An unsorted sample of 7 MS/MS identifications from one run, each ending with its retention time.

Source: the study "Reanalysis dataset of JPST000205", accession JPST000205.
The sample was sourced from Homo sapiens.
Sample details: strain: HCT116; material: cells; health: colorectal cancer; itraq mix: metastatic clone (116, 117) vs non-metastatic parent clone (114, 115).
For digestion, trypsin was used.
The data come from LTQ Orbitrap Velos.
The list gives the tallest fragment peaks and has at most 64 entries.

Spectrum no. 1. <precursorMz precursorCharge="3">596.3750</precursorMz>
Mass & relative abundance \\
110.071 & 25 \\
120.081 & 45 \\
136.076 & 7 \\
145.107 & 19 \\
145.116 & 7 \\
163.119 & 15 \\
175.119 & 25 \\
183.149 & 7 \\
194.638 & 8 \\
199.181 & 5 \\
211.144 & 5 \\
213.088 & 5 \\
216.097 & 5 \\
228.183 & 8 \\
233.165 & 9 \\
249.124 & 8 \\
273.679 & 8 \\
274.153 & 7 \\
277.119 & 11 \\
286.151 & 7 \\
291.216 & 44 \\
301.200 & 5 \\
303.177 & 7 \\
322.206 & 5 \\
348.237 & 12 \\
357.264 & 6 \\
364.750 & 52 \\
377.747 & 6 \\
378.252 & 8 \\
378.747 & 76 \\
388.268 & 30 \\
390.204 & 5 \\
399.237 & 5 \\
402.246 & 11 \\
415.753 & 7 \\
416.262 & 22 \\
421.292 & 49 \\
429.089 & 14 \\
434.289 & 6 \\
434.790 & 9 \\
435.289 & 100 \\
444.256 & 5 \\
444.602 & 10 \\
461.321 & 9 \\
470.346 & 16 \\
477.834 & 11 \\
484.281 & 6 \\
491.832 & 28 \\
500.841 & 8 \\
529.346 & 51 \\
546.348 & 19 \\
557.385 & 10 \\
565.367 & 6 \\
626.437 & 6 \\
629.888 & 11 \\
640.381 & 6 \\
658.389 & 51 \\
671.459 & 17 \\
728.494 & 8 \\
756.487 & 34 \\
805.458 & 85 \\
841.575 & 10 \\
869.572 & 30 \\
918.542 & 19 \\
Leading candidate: (itraq4)-EK(itraq4)PLLIFEILQR
Certainty: confident
Lower-ranked matches: none close
Peaks accounted for: b5^2 435.289; y6 805.458; b4^2 378.747; y5 658.389; y4 529.346; imm F 120.081; b4 756.487; b5 869.572; b6^2 491.832; y1 175.119; y3 416.262; cleaved tag 145.107; b2 546.348; y7 918.542; b8^2 629.888; int FE 277.119; a5 841.575; int FE-28 249.124; a4 728.494; b2^2 273.679; int PL-28 183.149; y2-17 286.151; y2 303.177; b1 274.153; b7^2 565.367; int EILQ 484.281; y5-18 640.381; int PL 211.144; int IFE 390.204; y3-17 399.237; b3^2 322.206
Elution time: 117.3 minutes

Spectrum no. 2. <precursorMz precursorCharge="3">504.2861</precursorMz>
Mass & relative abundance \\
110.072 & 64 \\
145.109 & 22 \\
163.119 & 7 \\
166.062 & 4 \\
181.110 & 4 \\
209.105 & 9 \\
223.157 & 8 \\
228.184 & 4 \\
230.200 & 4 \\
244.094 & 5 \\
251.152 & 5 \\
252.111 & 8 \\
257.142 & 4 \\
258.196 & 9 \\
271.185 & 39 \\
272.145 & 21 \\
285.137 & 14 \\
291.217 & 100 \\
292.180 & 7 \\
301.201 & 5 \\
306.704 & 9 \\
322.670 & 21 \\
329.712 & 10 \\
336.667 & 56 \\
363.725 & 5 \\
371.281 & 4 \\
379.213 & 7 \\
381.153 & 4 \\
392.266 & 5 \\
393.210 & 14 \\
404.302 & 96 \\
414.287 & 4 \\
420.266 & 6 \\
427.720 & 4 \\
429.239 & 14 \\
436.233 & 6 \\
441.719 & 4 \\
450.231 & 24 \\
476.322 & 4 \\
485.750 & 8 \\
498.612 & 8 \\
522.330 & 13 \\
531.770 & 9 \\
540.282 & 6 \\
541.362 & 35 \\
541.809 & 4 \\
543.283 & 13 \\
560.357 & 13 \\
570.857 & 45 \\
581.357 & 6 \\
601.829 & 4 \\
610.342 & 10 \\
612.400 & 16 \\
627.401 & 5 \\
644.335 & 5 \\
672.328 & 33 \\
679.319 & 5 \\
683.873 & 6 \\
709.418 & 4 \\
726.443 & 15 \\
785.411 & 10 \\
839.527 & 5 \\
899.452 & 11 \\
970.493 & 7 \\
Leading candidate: (itraq4)-FHNELNAHIK(itraq4)
Certainty: confident
Lower-ranked matches: none close
Peaks accounted for: y1 291.217; y2 404.302; imm H 110.072; b4^2 336.667; y3^2 271.185; y3 541.362; b4 672.328; b6^2 450.231; cleaved tag 145.109; b3^2 272.145; y4 612.400; y5 726.443; b2 429.239; b5^2 393.210; b3 543.283; b6 899.452; b5 785.411; y9^2 610.342; y4^2 306.704; int AH 209.105; int HN 252.111; prec-17^3 498.612; b7^2 485.750; int HI-28 223.157; b7 970.493; b1 292.180; int LNAH 436.233; y6^2 420.266; a4 644.335; int HI 251.152; y5^2 363.725; int NE 244.094; y6 839.527; b6-17^2 441.719; int HNE 381.153; y8^2 541.809; int AH-28 181.110; y5-17 709.418
Elution time: 34.6 minutes

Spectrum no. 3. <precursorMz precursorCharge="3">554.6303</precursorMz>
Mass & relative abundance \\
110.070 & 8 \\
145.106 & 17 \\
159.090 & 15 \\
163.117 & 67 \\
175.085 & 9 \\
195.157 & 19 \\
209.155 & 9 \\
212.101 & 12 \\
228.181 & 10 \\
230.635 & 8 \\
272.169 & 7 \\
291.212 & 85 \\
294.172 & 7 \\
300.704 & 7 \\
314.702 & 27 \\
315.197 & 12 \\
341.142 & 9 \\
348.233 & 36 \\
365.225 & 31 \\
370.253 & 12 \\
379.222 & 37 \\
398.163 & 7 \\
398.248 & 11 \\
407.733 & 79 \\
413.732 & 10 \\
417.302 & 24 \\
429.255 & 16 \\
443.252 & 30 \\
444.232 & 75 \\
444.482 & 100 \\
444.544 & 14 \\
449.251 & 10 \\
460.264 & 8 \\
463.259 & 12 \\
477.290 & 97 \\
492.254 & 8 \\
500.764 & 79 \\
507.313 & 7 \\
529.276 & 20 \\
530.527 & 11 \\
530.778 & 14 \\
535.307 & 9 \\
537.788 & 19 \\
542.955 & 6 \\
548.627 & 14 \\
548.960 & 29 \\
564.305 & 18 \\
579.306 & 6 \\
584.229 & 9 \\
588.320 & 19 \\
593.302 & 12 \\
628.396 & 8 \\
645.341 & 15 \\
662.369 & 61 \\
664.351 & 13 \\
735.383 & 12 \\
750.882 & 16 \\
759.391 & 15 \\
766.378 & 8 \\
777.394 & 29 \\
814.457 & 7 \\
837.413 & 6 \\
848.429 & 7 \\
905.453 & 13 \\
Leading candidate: (itraq4)-K(itraq4)PNEGADGQWK(itraq4)
Certainty: probable
Lower-ranked matches: none close
Peaks accounted for: y2 477.290; y1 291.212; b5^2 407.733; b7^2 500.764; y4 662.369; b4^2 379.222; b6^2 443.252; y5 777.394; prec-17^3 548.960; b3^2 314.702; b1 417.302; b8^2 529.276; y3-17 588.320; cleaved tag 145.106; y5-18 759.391; imm W 159.090; y4-17 645.341; prec-18^3 548.627; y7 905.453; int PN 212.101; b9^2 593.302; b1^2 209.155; int PNEGAD 584.229; int PNE 341.142; y2-17^2 230.635; y2-17 460.264; b3 628.396; b7-17^2 492.254; y6 848.429; b5 814.457; int PNEG 398.163
Elution time: 22.8 minutes

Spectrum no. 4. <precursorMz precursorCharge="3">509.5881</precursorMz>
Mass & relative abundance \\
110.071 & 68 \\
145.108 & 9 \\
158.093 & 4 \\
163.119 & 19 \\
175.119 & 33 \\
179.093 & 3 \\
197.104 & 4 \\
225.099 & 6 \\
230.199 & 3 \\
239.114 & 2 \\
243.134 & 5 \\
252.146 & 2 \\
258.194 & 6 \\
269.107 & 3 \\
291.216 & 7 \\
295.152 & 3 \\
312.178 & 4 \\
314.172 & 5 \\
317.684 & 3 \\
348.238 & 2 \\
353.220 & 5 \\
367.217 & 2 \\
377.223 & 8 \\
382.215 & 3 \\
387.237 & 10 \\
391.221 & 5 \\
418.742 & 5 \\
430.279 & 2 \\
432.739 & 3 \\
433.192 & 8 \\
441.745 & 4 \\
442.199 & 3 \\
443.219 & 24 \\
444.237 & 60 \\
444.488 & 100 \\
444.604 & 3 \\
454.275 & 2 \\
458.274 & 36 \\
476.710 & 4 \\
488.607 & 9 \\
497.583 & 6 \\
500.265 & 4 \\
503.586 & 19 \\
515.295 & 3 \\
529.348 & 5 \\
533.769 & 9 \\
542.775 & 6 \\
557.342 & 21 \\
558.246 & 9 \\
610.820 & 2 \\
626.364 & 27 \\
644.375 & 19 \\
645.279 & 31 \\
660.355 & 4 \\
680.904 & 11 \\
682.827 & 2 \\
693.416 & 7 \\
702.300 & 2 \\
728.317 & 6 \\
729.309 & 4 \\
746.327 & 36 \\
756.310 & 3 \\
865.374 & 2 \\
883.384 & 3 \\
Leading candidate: (itraq4)-LEAVSHTSDMHR
Certainty: confident
Lower-ranked matches: none close
Peaks accounted for: imm H 110.071; b3 458.274; y6 746.327; y1 175.119; y5 645.279; b5-18 626.364; y3 443.219; b4 557.342; b5 644.375; prec-18^3 503.586; b2 387.237; cleaved tag 145.108; b9-18^2 533.769; y4 558.246; y7-18^2 433.192; b1 258.194; b9^2 542.775; int SH 225.099; y6-18 728.317; a4 529.348; b6^2 391.221; y8-18^2 476.710; y2 312.178; y1-17 158.093; int SH-28 197.104; y6-18 isotope 729.309; b7^2 441.745; b6-18^2 382.215; y7^2 442.199; int MH 269.107; a1 230.199; b7-18^2 432.739; y7 883.384; y2-17 295.152; int HT 239.114; y7-18 865.374; a3 430.279
Elution time: 22.9 minutes

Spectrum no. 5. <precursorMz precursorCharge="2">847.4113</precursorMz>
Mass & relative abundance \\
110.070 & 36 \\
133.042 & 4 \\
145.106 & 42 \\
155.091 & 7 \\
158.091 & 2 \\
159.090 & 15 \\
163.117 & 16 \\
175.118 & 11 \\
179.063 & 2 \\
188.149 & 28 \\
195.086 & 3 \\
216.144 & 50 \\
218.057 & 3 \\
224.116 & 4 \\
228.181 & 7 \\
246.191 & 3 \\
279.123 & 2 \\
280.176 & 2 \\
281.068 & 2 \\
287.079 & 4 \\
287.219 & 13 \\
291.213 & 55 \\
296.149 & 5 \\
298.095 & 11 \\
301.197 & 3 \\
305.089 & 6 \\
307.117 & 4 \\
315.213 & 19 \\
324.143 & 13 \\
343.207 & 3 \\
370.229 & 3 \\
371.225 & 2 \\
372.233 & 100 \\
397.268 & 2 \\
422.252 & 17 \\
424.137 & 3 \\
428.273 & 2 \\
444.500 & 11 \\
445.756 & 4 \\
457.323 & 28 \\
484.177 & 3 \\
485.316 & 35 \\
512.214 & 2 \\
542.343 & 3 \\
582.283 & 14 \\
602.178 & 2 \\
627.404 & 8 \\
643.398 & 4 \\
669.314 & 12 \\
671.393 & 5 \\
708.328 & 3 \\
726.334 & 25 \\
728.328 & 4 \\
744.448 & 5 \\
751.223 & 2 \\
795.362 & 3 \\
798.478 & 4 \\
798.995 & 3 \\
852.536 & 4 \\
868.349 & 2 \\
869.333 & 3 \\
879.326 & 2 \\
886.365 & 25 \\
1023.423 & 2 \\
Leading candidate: (itraq4)-AVGIWHC(cam)GSC(cam)MK(itraq4)
Certainty: confident
Lower-ranked matches: none close
Peaks accounted for: b3 372.233; y1 291.213; b1 216.144; cleaved tag 145.106; imm H 110.070; b4 485.316; a1 188.149; a4 457.323; y6 886.365; y5 726.334; b2 315.213; y2 422.252; imm W 159.090; y3 582.283; int WH 324.143; a2 287.219; y4 669.314; int HC(cam) 298.095; int C(cam)GS 305.089; b5 671.393; int WH-28 296.149; a5 643.398; int C(cam)GS-18 287.079; imm C(cam) 133.042; y6-17 869.333; int C(cam)G 218.057; int WHC(cam) 484.177; y5-18 708.328; y7 1023.423; y7^2 512.214; y6-18 868.349
Elution time: 46.6 minutes

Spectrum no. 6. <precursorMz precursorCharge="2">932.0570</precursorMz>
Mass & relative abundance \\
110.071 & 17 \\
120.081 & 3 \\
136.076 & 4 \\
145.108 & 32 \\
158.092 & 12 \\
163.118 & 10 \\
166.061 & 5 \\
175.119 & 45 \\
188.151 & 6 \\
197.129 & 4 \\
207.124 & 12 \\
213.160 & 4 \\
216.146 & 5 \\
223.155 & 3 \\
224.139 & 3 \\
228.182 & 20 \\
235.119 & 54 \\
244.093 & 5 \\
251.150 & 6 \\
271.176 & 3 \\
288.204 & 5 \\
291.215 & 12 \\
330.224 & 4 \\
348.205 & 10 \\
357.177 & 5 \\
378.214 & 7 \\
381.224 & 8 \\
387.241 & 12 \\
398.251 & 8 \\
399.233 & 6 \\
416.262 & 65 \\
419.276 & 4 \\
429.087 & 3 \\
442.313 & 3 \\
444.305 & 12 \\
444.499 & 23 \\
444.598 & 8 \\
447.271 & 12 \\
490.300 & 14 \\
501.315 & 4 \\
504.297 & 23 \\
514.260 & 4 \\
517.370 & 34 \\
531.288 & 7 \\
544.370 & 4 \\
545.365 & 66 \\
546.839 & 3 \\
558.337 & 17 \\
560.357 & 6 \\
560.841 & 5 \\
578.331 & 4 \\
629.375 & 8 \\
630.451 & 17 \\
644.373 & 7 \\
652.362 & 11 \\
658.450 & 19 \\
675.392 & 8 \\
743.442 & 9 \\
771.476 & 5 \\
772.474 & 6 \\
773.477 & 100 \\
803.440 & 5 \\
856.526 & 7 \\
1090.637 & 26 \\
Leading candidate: (itraq4)-AGK(itraq4)LDPHLVLDQLR
Certainty: confident
Lower-ranked matches: none close
Peaks accounted for: b5 773.477; b3 545.365; y3 416.262; int PH 235.119; y1 175.119; a3 517.370; cleaved tag 145.108; y9 1090.637; b7^2 504.297; b4 658.450; imm H 110.071; int GK(itraq4)LD 558.337; a4 630.451; y1-17 158.092; int PH-28 207.124; int PHLV 447.271; int PHL 348.205; y6 743.442; y3-18 398.251; int PHLVLD 675.392; y4 531.288; y7 856.526; y5 644.373; int PHLVL 560.357; y3-17 399.233; int HL 251.150; a1 188.151; y2 288.204; int DQ 244.093; b8^2 560.841; b1 216.146; int LDQ 357.177; int LV 213.160; int K(itraq4)LD 501.315; y4-17 514.260; int GK(itraq4) 330.224; int HL-28 223.155; y2-17 271.176
Elution time: 75.0 minutes

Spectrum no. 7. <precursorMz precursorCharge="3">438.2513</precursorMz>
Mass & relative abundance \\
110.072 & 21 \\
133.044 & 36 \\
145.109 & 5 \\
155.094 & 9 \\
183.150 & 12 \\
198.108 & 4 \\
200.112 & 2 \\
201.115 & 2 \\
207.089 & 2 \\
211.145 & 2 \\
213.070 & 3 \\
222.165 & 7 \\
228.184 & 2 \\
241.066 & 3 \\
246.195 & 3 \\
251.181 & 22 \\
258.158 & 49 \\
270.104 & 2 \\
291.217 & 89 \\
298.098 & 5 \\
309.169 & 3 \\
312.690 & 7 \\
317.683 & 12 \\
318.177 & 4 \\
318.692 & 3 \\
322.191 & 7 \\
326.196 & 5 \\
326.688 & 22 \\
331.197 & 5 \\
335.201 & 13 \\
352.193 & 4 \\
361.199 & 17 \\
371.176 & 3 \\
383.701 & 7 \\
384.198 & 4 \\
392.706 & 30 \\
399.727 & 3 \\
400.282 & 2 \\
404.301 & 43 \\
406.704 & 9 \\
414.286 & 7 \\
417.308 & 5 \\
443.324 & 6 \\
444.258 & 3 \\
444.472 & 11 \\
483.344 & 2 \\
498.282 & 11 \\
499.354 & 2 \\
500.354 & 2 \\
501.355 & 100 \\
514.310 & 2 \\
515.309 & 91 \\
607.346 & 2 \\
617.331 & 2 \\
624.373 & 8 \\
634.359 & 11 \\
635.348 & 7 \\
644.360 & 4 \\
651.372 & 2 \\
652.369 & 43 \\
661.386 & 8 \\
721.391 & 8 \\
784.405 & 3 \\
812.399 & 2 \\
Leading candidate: (itraq4)-RVDHC(cam)PIK(itraq4)
Certainty: confident
Lower-ranked matches: none close
Peaks accounted for: y3 501.355; b3 515.309; y1 291.217; b3^2 258.158; y2 404.301; b4 652.369; imm C(cam) 133.044; y3^2 251.181; b4^2 326.688; imm H 110.072; b4-18^2 317.683; int PI-28 183.150; b3-17 498.282; b4-18 634.359; b5^2 406.704; a4 624.373; y4 661.386; b4-17 635.348; cleaved tag 145.109; int HC(cam) 298.098; y4^2 331.197; b4-17^2 318.177; y4-17 644.360; a5 784.405; y5^2 399.727; int C(cam)PI 371.176; int HC(cam)-28 270.104; y3-18 483.344; int PI 211.145; b2 400.282; b5 812.399
Elution time: 10.0 minutes